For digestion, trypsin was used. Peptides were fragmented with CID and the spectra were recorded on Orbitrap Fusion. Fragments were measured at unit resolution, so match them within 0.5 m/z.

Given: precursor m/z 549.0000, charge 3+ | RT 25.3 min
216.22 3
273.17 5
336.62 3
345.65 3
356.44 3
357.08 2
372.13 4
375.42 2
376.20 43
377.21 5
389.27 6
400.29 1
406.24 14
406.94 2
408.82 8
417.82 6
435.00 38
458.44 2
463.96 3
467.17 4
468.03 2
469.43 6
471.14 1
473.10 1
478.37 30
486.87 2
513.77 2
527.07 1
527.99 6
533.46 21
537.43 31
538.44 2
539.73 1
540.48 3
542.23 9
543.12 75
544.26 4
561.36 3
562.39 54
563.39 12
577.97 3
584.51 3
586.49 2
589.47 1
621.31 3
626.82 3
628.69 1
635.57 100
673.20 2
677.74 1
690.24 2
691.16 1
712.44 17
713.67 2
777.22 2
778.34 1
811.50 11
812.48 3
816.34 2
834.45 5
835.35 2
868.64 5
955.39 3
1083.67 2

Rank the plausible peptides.
(+229.16)-LVAAQVGSQWK(+229.16)
Estimated probability: 99%

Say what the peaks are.
376.20 = y1, 562.39 = y2, 345.65 = y3^2, 389.27 = y4^2, 834.45 = y5, 417.82 = y5^2, 467.17 = y6^2, 584.51 = b4, 712.44 = b5, 811.50 = b6, 406.24 = b6^2, 868.64 = b7, 435.00 = b7^2, 478.37 = b8^2, 1083.67 = b9, 542.23 = b9^2, 635.57 = b10^2, 533.46 = b9-H2O^2, 543.12 = precursor-H2O^3, 377.21 = y1 13C, 563.39 = y2 13C, 812.48 = b6 13C, 835.35 = y5 13C

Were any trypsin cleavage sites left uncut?
Count: 0.

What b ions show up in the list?
b4, b5, b6, b7, b8, b9 and b10.

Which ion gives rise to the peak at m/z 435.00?
The annotation at m/z 435.00 is b7^2, which stands for the first 7 residues (LVAAQVG), charge 2+.

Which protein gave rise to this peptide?
Tumor necrosis factor receptor superfamily member 21 (TNFRSF21, O75509), residues 421 to 431.